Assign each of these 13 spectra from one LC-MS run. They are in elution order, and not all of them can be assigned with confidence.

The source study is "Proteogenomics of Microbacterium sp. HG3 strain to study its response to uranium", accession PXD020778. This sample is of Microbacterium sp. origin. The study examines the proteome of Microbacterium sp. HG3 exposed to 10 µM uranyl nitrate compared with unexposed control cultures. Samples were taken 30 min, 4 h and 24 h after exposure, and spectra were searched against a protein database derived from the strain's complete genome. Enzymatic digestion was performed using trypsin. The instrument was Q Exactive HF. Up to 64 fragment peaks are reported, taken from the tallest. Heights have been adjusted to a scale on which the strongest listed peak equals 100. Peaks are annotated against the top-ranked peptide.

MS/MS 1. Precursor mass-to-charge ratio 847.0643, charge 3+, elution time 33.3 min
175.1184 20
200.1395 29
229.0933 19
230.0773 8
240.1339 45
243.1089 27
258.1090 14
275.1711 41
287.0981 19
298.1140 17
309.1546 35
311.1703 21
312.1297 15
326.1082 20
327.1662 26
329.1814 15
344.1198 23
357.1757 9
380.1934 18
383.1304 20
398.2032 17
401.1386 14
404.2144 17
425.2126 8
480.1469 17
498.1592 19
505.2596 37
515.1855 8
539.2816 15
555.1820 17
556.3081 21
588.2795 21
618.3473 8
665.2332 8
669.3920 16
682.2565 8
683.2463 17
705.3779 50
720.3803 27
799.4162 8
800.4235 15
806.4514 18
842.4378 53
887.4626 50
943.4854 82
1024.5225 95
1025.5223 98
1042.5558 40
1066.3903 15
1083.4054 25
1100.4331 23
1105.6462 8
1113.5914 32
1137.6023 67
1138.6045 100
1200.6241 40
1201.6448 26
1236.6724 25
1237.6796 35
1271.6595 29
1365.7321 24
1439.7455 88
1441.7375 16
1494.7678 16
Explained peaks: -
What it could be: no reliable match

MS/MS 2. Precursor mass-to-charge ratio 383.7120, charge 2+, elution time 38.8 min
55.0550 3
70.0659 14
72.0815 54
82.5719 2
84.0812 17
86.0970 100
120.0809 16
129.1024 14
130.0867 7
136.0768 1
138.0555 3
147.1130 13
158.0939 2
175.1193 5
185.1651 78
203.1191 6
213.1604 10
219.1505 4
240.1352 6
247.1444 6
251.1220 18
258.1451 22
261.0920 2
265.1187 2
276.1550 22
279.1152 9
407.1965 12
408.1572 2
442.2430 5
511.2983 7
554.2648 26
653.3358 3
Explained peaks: -
What it could be: unidentified

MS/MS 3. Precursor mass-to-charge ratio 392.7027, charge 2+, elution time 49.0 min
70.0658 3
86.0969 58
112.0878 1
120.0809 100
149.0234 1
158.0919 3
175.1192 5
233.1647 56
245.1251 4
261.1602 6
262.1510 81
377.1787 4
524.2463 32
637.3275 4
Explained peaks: -
What it could be: no peptide assigned

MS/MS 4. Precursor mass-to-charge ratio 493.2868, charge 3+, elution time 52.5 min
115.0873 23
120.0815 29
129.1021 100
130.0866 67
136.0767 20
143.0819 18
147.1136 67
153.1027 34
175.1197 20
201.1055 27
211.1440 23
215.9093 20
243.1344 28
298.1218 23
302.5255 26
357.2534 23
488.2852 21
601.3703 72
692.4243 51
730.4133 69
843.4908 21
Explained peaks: -
What it could be: no reliable match

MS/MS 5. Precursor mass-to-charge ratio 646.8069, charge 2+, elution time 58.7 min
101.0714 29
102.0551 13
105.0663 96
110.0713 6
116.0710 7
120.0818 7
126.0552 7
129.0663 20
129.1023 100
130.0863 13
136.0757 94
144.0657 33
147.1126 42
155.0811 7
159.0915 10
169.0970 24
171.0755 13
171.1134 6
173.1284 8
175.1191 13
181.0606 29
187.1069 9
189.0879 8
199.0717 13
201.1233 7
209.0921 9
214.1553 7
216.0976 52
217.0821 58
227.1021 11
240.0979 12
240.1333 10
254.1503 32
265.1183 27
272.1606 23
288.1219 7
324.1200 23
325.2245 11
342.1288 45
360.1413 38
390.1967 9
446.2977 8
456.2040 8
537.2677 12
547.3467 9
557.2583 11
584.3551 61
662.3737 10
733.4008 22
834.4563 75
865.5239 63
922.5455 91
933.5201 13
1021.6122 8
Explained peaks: -
What it could be: unidentified
Some peaks fit a peptide that may have been co-isolated: IGTVGPALPGVGVR (2+), giving 171.1134 = b2, 175.1191 = y1, 272.1606 = b3, 584.3551 = y6, 865.5239 = y9, 922.5455 = y10, 1021.6122 = y11

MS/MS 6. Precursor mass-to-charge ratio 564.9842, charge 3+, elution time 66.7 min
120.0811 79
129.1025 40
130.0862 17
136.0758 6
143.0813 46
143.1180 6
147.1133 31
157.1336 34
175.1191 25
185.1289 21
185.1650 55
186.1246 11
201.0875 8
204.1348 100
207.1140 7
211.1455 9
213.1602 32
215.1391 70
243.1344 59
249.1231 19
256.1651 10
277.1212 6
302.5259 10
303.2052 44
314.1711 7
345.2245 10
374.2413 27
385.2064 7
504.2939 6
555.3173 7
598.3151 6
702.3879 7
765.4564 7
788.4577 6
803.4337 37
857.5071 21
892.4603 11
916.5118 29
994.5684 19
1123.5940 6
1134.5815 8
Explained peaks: -
What it could be: unassigned
Some peaks fit a peptide that may have been co-isolated: AAIEIAEHGVDVLAVGK (3+), giving 143.0813 = b2, 147.1133 = y1, 204.1348 = y2, 256.1651 = b3, 303.2052 = y3, 374.2413 = y4, 385.2064 = b4, 857.5071 = y9, 994.5684 = y10

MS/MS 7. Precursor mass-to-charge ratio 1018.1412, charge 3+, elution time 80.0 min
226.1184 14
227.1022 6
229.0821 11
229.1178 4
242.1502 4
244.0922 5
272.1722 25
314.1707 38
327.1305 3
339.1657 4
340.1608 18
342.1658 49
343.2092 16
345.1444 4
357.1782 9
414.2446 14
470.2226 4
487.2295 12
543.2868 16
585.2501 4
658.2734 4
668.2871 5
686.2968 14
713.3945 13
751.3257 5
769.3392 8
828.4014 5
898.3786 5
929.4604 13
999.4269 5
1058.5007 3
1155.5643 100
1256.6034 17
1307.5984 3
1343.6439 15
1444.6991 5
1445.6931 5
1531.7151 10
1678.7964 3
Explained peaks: -
What it could be: no confident match

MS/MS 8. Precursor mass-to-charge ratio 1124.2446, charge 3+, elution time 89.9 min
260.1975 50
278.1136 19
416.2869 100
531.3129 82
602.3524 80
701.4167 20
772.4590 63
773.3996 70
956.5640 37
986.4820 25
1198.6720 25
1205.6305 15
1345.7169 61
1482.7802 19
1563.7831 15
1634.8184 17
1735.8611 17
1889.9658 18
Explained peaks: -
What it could be: none found

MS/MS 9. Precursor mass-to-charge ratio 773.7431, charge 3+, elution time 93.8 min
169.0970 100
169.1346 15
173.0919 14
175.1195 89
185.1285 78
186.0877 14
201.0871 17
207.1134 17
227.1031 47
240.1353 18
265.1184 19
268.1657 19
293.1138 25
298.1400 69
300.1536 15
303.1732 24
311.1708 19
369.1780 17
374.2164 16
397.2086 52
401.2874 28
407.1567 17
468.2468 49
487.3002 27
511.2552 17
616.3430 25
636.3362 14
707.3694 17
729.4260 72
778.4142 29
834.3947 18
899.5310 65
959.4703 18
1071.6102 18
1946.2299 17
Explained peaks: -
What it could be: not identified

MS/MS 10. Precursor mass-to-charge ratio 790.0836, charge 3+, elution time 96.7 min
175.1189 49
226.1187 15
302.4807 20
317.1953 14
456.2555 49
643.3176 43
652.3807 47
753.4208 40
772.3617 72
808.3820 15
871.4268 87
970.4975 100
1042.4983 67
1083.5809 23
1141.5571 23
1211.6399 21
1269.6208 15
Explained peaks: -
What it could be: unknown

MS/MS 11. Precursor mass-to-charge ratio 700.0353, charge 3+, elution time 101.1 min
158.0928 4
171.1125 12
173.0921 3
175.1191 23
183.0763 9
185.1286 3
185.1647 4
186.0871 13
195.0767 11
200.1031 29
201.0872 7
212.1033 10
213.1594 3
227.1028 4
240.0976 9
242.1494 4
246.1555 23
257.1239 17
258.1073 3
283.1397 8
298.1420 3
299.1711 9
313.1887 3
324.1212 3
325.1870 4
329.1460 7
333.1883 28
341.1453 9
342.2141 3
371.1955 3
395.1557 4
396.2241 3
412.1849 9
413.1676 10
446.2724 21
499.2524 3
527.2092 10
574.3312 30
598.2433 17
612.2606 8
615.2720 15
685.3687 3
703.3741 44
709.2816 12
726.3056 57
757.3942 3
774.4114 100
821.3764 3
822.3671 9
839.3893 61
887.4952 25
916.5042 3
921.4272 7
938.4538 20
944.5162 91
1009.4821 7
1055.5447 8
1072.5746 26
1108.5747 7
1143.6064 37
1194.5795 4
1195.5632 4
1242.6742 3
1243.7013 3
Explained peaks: -
What it could be: none found

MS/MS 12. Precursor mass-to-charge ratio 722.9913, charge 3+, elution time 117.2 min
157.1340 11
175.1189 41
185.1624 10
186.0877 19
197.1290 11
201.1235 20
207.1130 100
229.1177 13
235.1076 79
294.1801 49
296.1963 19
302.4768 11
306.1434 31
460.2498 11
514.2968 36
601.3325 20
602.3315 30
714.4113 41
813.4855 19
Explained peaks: -
What it could be: no peptide assigned

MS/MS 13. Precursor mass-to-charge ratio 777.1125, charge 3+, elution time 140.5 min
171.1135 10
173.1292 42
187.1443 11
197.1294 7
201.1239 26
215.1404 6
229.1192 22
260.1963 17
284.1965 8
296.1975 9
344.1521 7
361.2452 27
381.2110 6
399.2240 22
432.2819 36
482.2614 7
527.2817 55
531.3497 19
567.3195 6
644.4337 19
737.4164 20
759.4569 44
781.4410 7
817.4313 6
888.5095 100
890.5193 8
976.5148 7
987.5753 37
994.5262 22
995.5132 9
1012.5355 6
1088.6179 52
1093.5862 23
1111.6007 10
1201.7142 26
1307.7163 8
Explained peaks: -
What it could be: unassigned